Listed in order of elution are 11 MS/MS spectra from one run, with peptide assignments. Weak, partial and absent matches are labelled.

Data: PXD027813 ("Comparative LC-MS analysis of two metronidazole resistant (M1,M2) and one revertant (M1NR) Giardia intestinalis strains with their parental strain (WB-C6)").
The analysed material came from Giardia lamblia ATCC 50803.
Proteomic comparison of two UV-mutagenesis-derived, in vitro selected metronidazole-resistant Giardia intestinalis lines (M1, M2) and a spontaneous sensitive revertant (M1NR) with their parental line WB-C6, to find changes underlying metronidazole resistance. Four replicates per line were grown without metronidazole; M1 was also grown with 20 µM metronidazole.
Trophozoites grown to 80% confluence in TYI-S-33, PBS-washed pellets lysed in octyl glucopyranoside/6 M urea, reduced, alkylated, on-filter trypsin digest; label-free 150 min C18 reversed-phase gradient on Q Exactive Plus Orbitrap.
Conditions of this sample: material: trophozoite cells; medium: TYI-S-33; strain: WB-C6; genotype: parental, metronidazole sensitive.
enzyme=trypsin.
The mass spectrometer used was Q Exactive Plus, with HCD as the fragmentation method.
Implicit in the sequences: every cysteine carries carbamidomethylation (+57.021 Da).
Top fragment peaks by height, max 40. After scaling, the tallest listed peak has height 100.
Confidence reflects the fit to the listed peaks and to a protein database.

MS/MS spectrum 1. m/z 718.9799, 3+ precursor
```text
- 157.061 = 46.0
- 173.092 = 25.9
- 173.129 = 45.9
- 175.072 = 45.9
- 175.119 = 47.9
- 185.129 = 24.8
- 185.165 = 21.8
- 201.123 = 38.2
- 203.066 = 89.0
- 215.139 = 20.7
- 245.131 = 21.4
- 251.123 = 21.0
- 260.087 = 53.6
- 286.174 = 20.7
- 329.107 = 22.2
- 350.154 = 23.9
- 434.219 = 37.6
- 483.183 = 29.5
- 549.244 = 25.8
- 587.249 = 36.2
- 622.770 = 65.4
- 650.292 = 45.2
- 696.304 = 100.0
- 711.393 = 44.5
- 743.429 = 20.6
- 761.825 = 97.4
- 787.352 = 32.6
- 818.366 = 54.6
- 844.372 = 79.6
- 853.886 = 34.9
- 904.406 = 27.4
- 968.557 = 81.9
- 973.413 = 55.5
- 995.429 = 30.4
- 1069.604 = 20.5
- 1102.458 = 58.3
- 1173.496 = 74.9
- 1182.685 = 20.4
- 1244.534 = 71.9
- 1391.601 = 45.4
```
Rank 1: SDGSTALMFAAEEGHTDCVR with an M+1 precursor 99%
Intensity explained: 75%
Interpreted peaks: {"175.119": "y1", "434.219": "y3", "549.244": "y4", "650.292": "y5", "787.352": "y6", "844.372": "y7", "973.413": "y8", "1102.458": "y9", "1173.496": "y10", "587.249": "y10++", "1244.534": "y11", "622.770": "y11++", "1391.601": "y12", "696.304": "y12++", "761.825": "y13++", "818.366": "y14++", "853.886": "y15++", "904.406": "y16++", "203.066": "b2", "260.087": "b3", "329.107": "b4-H2O", "175.072": "a2", "173.092": "TA internal", "185.129": "AL internal", "245.131": "LM internal", "286.174": "TAL internal", "350.154": "MFA internal"}

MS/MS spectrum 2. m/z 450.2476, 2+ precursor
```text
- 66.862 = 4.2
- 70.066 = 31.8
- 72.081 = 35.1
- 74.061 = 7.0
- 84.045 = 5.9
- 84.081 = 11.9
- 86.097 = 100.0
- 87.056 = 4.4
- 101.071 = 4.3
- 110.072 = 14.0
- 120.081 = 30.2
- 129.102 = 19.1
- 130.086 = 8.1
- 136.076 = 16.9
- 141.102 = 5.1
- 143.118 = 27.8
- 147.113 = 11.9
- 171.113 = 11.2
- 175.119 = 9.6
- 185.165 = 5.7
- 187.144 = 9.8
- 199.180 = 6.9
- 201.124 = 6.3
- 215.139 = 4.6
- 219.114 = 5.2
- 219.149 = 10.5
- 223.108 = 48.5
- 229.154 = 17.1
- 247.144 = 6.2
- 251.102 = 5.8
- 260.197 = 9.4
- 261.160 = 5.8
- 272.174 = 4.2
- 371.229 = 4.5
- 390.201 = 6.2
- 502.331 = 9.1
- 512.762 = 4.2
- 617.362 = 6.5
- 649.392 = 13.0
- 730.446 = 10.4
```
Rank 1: SYFLEIK 70% or other 30%
Interpreted peaks: {"147.113": "y1", "260.197": "y2", "649.392": "y5", "251.102": "b2", "129.102": "y1-H2O", "130.086": "y1-NH3", "371.229": "y3-H2O", "223.108": "a2", "261.160": "FL internal", "390.201": "FLE internal", "84.045": "immonium E-H2O", "84.081": "immonium K-NH3", "86.097": "immonium L/I", "120.081": "immonium F", "136.076": "immonium Y"}

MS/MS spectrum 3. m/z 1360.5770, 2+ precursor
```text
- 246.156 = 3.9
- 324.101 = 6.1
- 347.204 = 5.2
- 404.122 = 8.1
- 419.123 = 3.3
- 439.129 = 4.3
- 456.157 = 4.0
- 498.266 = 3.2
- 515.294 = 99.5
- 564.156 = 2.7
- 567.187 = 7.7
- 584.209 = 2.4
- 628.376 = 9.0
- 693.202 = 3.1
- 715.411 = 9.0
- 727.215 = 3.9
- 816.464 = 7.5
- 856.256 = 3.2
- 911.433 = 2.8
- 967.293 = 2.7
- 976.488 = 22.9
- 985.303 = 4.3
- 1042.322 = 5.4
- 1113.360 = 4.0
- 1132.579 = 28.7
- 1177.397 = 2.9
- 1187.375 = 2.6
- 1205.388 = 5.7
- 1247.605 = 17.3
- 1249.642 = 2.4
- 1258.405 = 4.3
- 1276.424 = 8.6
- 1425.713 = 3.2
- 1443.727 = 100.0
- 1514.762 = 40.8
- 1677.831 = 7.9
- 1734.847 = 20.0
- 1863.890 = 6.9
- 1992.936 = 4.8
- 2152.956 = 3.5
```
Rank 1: YCDQCEEGYAPVDGVCTSIPATAR with an M+1 precursor 99%
Intensity explained: 96%
Interpreted peaks: {"246.156": "y2", "347.204": "y3", "515.294": "y5", "628.376": "y6", "715.411": "y7", "816.464": "y8", "976.488": "y9", "1132.579": "y11", "1247.605": "y12", "1443.727": "y14", "1514.762": "y15", "1677.831": "y16", "1734.847": "y17", "1863.890": "y18", "1992.936": "y19", "2152.956": "y20", "324.101": "b2", "439.129": "b3", "567.187": "b4", "727.215": "b5", "856.256": "b6", "985.303": "b7", "1042.322": "b8", "1205.388": "b9", "1276.424": "b10", "498.266": "y5-NH3", "1425.713": "y14-H2O", "967.293": "b7-H2O", "1187.375": "b9-H2O", "1258.405": "b10-H2O", "1177.397": "a9", "404.122": "CDQ internal", "419.123": "CEE internal", "564.156": "CDQC internal"}

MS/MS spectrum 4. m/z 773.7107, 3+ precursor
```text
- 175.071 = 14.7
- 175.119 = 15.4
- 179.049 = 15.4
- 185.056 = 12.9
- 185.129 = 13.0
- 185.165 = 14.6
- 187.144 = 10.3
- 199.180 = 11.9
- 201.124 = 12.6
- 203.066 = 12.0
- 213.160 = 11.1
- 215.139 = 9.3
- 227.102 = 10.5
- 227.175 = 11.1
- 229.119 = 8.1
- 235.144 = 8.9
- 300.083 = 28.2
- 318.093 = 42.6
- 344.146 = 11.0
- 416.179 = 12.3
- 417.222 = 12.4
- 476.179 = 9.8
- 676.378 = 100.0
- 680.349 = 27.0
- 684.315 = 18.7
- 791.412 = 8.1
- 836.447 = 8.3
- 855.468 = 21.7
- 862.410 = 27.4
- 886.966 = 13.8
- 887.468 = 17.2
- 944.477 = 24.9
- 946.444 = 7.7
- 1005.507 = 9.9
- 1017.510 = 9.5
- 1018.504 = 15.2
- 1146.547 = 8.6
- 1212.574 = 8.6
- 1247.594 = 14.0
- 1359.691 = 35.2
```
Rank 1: DSDLDTAQIPEKDVDPGFLSR with an M+1 precursor 99%
Intensity explained: 62%
Interpreted peaks: {"175.119": "y1", "676.378": "y6", "791.412": "y7", "1005.507": "y9", "1359.691": "y12", "680.349": "y12++", "836.447": "y15++", "886.966": "y16++", "944.477": "y17++", "203.066": "b2", "318.093": "b3", "185.056": "b2-H2O", "300.083": "b3-H2O", "175.071": "a2", "201.124": "LS internal", "227.102": "PE internal", "229.119": "DL internal", "344.146": "DLD internal", "416.179": "DTAQ internal", "887.468": "y16++ isotope"}

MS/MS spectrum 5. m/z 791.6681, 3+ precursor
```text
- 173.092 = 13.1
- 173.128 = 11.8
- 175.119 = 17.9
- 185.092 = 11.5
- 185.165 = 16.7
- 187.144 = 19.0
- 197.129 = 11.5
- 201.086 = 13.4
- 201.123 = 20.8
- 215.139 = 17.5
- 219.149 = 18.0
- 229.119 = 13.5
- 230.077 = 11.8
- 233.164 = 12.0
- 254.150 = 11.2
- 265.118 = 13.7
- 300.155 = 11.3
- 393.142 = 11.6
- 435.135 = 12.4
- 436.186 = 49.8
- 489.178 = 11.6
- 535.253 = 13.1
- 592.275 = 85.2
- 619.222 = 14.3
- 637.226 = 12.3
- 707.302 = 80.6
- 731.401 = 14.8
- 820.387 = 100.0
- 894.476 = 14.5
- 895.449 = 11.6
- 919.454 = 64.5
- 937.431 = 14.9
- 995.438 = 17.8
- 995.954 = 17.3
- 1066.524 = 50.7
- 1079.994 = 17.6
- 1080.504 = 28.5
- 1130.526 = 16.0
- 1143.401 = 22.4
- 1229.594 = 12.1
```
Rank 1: EYCTTCVNDYFVLDGVCEK with an M+1 precursor 90%
Intensity explained: 62%
Interpreted peaks: {"436.186": "y3", "535.253": "y4", "592.275": "y5", "707.302": "y6", "820.387": "y7", "919.454": "y8", "1066.524": "y9", "1229.594": "y10", "1143.401": "b9", "435.135": "b3-H2O", "637.226": "b5-H2O", "265.118": "a2", "201.123": "LD-CO internal", "229.119": "LD internal", "230.077": "ND internal", "393.142": "NDY internal", "489.178": "CVND internal"}

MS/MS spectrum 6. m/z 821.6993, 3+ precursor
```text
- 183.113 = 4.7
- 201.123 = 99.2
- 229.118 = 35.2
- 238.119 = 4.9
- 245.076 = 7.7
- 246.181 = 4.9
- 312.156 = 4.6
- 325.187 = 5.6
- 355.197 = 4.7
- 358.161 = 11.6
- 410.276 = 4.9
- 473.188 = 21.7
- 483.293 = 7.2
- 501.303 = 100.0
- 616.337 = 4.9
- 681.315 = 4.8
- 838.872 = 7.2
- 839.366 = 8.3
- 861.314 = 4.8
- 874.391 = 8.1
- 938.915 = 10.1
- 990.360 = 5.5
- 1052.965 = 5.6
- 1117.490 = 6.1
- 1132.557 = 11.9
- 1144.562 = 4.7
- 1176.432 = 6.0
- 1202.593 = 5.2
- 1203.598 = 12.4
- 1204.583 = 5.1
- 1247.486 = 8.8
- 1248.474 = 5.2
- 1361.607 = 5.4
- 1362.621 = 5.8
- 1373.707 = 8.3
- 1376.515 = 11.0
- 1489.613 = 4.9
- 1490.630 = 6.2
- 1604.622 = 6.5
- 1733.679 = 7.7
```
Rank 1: DIEDIEAWEGCHDLYDPGTVK with an M+1 precursor 99%
Intensity explained: 72%
Interpreted peaks: {"246.181": "y2", "501.303": "y5", "1144.562": "y10", "1361.607": "y12", "681.315": "y12++", "838.872": "y14++", "874.391": "y15++", "938.915": "y16++", "1052.965": "y18++", "1117.490": "y19++", "229.118": "b2", "358.161": "b3", "473.188": "b4", "483.293": "y5-H2O", "201.123": "a2", "245.076": "ED internal", "355.197": "PGTV internal", "839.366": "y14++ isotope", "1362.621": "y12 isotope"}

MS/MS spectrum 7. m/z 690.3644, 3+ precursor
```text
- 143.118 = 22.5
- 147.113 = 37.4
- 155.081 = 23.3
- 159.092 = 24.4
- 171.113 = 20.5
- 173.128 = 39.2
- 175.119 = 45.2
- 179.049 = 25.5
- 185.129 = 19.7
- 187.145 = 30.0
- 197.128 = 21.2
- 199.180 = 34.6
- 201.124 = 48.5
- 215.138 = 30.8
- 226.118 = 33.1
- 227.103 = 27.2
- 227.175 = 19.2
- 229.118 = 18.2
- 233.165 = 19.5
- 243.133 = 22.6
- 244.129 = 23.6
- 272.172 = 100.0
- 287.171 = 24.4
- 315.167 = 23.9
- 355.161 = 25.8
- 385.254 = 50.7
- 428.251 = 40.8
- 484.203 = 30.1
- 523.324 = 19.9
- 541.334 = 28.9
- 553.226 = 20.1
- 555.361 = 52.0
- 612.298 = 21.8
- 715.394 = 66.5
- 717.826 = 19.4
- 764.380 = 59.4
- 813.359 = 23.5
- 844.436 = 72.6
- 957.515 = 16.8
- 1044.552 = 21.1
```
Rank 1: ASGVLLPGAEESLECGIIPR with an M+1 precursor 99%
Intensity explained: 76%
Interpreted peaks: {"175.119": "y1", "272.172": "y2", "385.254": "y3", "555.361": "y5", "715.394": "y6", "844.436": "y7", "957.515": "y8", "1044.552": "y9", "764.380": "y14++", "315.167": "b4", "428.251": "b5", "541.334": "b6", "523.324": "b6-H2O", "287.171": "a4", "143.118": "GI-CO internal", "155.081": "PG internal", "171.113": "GI internal", "173.128": "SL-CO internal", "199.180": "LL-CO internal", "201.124": "SL internal", "215.138": "LE-CO internal", "226.118": "PGA internal", "227.175": "LL internal", "243.133": "LE internal", "244.129": "SGV internal", "355.161": "PGAE internal", "484.203": "PGAEE internal"}

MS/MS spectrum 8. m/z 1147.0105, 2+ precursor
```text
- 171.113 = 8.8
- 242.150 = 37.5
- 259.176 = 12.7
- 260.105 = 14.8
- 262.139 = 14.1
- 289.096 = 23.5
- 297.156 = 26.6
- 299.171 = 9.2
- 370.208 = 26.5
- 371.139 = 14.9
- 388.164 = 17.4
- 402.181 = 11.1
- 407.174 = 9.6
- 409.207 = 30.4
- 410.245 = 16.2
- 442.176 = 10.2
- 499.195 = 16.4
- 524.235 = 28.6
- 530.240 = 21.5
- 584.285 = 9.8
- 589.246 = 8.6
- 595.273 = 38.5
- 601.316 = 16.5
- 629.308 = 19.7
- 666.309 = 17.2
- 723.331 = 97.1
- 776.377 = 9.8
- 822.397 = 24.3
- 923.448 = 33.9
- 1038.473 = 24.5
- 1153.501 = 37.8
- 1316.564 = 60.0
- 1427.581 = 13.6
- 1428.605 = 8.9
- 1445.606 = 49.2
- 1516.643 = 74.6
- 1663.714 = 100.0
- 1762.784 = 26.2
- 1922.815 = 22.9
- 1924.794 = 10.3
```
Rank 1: AGIQCVFAEYDDTVGAADFDK with an M+1 precursor 99%
Intensity explained: 86%
Interpreted peaks: {"262.139": "y2", "409.207": "y3", "524.235": "y4", "595.273": "y5", "666.309": "y6", "723.331": "y7", "822.397": "y8", "923.448": "y9", "1038.473": "y10", "1153.501": "y11", "1316.564": "y12", "1445.606": "y13", "1516.643": "y14", "1663.714": "y15", "1762.784": "y16", "1922.815": "y17", "242.150": "b3", "370.208": "b4", "530.240": "b5", "629.308": "b6", "776.377": "b7", "601.316": "a6", "171.113": "GI internal", "260.105": "CV internal", "289.096": "QC internal", "299.171": "GIQ internal", "388.164": "QCV internal", "402.181": "IQC internal", "407.174": "CVF internal"}

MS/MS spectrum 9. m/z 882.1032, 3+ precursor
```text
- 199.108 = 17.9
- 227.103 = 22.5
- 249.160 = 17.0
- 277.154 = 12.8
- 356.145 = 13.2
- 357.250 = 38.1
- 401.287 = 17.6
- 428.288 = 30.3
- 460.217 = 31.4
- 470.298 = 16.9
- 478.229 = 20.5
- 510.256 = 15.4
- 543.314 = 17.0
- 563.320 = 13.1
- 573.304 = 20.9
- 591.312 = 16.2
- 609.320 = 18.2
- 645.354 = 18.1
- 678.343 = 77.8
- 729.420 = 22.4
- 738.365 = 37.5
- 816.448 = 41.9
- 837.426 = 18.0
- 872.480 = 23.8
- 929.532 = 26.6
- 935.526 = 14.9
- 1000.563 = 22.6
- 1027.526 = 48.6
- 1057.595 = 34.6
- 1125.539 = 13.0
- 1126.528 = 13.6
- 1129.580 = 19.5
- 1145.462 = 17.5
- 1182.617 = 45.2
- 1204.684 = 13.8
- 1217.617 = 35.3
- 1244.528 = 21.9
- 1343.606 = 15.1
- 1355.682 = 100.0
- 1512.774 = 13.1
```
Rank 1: GMIDTATAGTNVGVPEEQNIEDLLR with an M+1 precursor 60% or other 40%
Interpreted peaks: {"401.287": "y3", "645.354": "y5", "872.480": "y7", "1129.580": "y9", "1355.682": "y11", "678.343": "y11++", "356.145": "PEE internal"}

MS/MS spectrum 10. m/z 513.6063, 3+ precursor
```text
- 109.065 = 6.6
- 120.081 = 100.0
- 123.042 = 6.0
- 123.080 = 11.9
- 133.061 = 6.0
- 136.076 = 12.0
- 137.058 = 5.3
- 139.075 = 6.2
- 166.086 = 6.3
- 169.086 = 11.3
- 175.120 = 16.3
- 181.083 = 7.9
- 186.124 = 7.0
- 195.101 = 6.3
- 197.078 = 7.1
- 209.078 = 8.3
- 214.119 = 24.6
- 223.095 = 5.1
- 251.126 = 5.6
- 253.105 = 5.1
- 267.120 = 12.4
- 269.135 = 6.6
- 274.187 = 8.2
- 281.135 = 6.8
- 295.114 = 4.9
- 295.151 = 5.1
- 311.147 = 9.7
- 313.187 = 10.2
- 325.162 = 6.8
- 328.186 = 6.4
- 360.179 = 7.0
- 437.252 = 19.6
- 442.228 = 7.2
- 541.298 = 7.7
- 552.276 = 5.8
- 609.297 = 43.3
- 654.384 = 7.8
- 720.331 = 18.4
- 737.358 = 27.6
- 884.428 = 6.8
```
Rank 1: VNVLDLFQGDYVR with an M+1 precursor 99%
Intensity explained: 68%
Interpreted peaks: {"175.120": "y1", "274.187": "y2", "437.252": "y3", "552.276": "y4", "609.297": "y5", "737.358": "y6", "884.428": "y7", "214.119": "b2", "313.187": "b3", "541.298": "b5", "654.384": "b6", "720.331": "y6-NH3", "360.179": "y6-H2O++", "186.124": "a2", "328.186": "VLD internal", "442.228": "NVLD internal", "120.081": "immonium F", "136.076": "immonium Y"}

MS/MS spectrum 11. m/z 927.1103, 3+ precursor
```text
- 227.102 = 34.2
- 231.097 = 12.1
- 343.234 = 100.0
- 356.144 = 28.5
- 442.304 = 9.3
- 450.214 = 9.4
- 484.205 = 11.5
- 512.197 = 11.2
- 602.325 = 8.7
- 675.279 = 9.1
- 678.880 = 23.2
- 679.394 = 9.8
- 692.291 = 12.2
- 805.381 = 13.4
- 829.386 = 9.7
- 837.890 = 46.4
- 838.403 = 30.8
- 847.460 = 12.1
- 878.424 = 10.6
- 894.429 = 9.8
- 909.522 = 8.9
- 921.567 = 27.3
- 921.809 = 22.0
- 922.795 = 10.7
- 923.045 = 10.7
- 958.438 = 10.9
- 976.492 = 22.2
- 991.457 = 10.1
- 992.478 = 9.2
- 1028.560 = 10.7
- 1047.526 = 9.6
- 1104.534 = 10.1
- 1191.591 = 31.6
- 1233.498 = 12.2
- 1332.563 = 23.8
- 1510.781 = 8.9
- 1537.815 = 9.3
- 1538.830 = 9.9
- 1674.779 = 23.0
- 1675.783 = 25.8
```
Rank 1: QDDLGYIWLPEEQGSAEEEFVPVK with an M+1 precursor 90%
Intensity explained: 60%
Interpreted peaks: {"343.234": "y3", "442.304": "y4", "847.460": "y7", "976.492": "y8", "1047.526": "y9", "1191.591": "y11", "1674.779": "y15", "837.890": "y15++", "894.429": "y16++", "692.291": "b6", "805.381": "b7", "991.457": "b8", "1104.534": "b9", "829.386": "y15-NH3++", "512.197": "b5-NH3", "227.102": "PE internal", "356.144": "PEE internal", "484.205": "PEEQ internal", "1675.783": "y15 isotope"}